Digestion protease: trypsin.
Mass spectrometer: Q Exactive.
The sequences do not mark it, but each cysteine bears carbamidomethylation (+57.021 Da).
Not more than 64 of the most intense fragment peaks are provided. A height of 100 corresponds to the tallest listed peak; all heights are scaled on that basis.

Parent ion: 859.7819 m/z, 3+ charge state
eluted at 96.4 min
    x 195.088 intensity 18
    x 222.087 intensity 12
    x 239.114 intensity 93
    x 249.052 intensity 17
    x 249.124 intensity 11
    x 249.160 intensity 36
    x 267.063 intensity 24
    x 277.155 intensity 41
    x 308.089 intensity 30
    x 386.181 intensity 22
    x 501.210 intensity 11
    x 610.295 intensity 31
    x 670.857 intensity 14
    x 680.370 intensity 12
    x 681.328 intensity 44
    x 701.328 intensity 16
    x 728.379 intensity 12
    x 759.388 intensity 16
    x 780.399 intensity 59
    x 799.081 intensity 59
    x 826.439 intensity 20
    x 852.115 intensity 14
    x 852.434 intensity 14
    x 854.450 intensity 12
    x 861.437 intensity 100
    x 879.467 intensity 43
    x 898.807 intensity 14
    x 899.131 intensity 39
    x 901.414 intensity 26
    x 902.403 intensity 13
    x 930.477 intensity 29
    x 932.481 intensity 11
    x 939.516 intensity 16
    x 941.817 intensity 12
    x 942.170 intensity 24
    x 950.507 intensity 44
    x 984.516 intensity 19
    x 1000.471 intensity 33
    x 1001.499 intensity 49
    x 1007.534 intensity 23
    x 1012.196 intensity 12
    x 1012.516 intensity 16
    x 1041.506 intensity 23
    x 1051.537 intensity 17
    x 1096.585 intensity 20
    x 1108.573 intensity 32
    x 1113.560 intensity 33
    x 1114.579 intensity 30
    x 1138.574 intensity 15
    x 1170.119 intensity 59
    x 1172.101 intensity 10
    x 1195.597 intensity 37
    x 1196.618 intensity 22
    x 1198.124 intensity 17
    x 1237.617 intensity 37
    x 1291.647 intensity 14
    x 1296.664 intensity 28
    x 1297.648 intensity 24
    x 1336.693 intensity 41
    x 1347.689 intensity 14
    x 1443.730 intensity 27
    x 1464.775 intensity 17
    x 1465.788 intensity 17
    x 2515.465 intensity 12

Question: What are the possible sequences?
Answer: THFDTVAEVLKVETQVVAGTNYR (confidence 99%)

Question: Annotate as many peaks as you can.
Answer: [(239.114, "b2+"), (386.181, "b3+"), (501.210, "b4+"), (610.295, "y5+"), (670.857, "b12++"), (681.328, "y6+"), (701.328, "b6+"), (780.399, "y7+"), (879.467, "y8+"), (901.414, "b8+"), (984.516, "b18++"), (1000.471, "b9+"), (1007.534, "y9+"), (1096.585, "y20++"), (1108.573, "y10+"), (1113.560, "b10+"), (1170.119, "y21++"), (1237.617, "y11+"), (1336.693, "y12+"), (1464.775, "y13+"), (1465.788, "y13+ isotope")]

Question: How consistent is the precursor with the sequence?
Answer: Referenced to the computed m/z of 859.7818, the error is +0.2 ppm.

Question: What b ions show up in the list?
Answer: b2, b3, b4, b6, b8, b9, b10, b12 and b18.

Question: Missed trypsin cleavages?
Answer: 1, on the C-terminal side of K11.

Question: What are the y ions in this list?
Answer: y5, y6, y7, y8, y9, y10, y11, y12, y13, y20 and y21.